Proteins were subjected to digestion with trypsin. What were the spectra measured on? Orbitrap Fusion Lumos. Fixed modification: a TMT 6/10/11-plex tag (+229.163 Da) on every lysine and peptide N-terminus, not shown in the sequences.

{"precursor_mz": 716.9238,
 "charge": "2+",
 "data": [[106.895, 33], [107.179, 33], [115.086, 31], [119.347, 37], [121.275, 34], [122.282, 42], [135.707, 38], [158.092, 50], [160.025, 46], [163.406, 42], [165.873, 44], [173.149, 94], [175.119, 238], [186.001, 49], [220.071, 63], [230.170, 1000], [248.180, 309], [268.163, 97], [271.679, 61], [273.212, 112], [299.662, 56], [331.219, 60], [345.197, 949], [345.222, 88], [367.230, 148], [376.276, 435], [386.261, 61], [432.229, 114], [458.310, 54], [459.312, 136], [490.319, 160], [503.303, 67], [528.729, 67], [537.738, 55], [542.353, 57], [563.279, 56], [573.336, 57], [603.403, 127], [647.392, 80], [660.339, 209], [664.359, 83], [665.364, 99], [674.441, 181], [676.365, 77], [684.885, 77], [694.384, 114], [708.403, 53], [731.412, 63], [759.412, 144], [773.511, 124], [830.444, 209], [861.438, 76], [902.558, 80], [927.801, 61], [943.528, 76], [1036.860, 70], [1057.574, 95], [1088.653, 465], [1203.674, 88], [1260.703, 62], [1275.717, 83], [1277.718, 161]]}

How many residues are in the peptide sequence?
9 amino acid residues.

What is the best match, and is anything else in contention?
N[Deamidated]SVEVALNK
Confidence: 99%

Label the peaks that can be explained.
  230.170 cleaved tag
  345.197 b1
  376.276 y1
  432.229 b2
  490.319 y2
  503.303 a3
  603.403 y3
  660.339 b4
  674.441 y4
  731.412 a5
  759.412 b5
  773.511 y5
  830.444 b6
  902.558 y6
  943.528 b7
  1057.574 b8
  1088.653 y8

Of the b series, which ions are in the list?
b1, b2, b4, b5, b6, b7 and b8.

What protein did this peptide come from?
Tyrosine--tRNA ligase (YARS1, A0A8C0NIQ1), residues 347 to 355.

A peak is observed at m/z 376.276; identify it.
The ion at m/z 376.276 is y1, corresponding to the last residue (K), charge 1+.

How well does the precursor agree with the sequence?
With a calculated m/z of 716.9242, the error comes to -0.6 ppm.